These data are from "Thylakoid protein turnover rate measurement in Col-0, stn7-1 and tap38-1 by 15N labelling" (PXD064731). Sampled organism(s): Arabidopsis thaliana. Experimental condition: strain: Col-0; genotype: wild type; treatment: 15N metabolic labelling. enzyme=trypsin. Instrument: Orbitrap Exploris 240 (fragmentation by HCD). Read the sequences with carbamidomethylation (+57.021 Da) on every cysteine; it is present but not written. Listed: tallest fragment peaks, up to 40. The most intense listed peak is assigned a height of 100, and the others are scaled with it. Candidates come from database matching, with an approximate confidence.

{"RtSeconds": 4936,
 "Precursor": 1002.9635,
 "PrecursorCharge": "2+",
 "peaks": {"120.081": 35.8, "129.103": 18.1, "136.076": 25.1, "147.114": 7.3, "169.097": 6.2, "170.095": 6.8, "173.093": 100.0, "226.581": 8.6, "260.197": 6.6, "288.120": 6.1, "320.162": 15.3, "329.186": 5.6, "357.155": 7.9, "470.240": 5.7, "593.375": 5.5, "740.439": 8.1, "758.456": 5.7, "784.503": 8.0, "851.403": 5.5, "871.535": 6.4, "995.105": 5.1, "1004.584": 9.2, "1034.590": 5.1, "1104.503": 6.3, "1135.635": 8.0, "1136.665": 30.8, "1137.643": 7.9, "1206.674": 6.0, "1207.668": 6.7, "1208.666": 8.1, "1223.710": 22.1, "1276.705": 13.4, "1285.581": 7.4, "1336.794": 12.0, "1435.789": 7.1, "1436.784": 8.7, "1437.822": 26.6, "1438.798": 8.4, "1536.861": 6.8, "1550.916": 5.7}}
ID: YLGPFSGESPSYLTGEFPG [tentative, 60%]; alternatively anything else [tentative, 40%]
Precursor neutral mass: 2003.912 Da
Ions assigned: {"173.093": "y2", "120.081": "Imm-F", "136.076": "Imm-Y", "320.162": "y3", "1285.581": "b12", "1104.503": "b11-H2O", "288.120": "internal-TGE", "851.403": "b8"}